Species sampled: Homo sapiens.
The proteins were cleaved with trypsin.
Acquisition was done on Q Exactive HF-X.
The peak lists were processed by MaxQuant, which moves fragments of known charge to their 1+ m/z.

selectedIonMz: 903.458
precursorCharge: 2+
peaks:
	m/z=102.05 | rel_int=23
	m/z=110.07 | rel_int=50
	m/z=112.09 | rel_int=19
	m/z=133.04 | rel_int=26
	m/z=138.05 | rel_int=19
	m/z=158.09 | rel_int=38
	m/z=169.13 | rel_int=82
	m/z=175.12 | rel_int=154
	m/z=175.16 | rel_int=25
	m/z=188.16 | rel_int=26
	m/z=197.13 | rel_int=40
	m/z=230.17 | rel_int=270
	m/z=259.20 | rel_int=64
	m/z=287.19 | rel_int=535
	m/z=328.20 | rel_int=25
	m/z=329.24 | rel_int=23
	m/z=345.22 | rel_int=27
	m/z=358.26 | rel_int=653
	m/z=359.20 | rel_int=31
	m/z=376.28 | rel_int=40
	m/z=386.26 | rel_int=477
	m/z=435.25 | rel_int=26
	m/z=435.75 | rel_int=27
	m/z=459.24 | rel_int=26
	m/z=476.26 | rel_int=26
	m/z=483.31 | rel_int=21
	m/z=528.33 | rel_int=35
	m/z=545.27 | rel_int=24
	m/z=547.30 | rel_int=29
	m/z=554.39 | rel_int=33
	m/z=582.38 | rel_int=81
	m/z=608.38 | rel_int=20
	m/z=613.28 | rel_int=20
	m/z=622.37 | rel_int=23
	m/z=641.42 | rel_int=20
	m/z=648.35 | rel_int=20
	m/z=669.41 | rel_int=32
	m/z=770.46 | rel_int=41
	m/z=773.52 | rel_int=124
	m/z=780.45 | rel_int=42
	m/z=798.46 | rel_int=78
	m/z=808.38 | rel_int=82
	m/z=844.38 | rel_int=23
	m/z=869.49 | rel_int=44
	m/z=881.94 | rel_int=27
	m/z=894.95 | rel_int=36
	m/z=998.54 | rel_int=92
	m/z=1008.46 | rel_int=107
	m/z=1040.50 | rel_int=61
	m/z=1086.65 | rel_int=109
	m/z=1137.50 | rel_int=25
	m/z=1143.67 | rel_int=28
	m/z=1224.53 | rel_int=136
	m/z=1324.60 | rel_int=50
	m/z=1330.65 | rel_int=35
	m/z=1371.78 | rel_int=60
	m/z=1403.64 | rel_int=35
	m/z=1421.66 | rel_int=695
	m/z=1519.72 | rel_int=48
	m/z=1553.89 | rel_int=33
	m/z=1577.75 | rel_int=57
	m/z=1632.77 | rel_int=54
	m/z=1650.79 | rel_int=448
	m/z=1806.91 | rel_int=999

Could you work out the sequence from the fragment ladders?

The precursor sits at m/z 903.458 with charge 2+, so the neutral mass is 1804.901 Da.

Series: y; read from: C-terminus; start: water plus a proton (19.018):
y1 175.12: +156.10 = R
y3 345.22: +170.10 = a gap that could be A + V, or G + L/I
y4 476.26: +131.04 = M
y5 547.30: +71.04 = A
y6 648.35: +101.05 = T
y7 808.38: +160.03 = C(+57.02)
y9 1008.46: +200.08 = a gap that could be A + E
y10 1137.50: +129.04 = E
y11 1224.53: +87.03 = S
y? 1519.72: +295.19 = an unread stretch
What remains between the final y ion and the whole peptide (MH+)? 286.19 = G with the terminal +229.16

b series, reading in from the N-terminus, initial value a proton (1.007):
b1 287.19: +286.18 = G with the terminal +229.16
b2 386.26: +99.07 = V
b3 483.31: +97.05 = P
b4 582.38: +99.07 = V
b5 669.41: +87.03 = S
b6 798.46: +129.05 = E
b7 869.49: +71.03 = A
b8 998.54: +129.05 = E
b? 1330.65: +332.11 = an unread stretch

Putting the steps together: [TMT6plex]-GVPVSEAEC[Carbamidomethyl]TAM[170.10]R. This is not a full sequence.

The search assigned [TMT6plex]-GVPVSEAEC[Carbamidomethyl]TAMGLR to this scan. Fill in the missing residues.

GL weighs 170.106, for the gap of 170.10.
Its calculated mass is 1804.901 Da, and the precursor gives 1804.901.

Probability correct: 0.99
Peak assignments: a2 (358.26) | b1 (287.19) | b2 (386.26) | intact tag (230.17) | y1 (175.12) | y11 (1224.53) | y9 (1008.46) | b8 (998.54) | internal VP-CO (169.13) | y7 (808.38) | b4 (582.38) | b6 (798.46) | a1 (259.20) | y14 (1519.72) | b7 (869.49) | b6-H2O (780.45) | a6 (770.46) | internal VP (197.13) | y1-NH3 (158.09) | b11 (1330.65) | a4 (554.39) | b5 (669.41) | y5 (547.30) | y3 (345.22) | y4-NH3 (459.24) | C(cam) immonium (133.04) | y4 (476.26) | y10 (1137.50) | y3-NH3 (328.20) | E immonium (102.05) | b3 (483.31) | y6 (648.35) | a5 (641.42) | internal PVSEAE (613.28) | R-NH3 immonium (112.09)